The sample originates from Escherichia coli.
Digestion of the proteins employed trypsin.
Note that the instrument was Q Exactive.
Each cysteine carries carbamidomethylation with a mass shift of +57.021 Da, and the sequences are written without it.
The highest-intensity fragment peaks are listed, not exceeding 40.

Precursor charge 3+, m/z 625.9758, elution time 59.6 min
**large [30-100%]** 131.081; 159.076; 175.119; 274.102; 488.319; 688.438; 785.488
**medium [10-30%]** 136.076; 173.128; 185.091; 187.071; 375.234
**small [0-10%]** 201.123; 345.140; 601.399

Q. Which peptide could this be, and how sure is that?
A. SADASLADMNDPSLITVR (0.99)

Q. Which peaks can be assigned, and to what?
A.
mz,ion
131.081,a2
159.076,b2
173.128,internal SL-CO
175.119,y1
185.091,internal PS
187.071,internal AD
201.123,internal SL
274.102,b3
345.140,b4
375.234,y3
488.319,y4
601.399,y5
688.438,y6
785.488,y7

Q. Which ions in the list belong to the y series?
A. y1, y3, y4, y5, y6 and y7.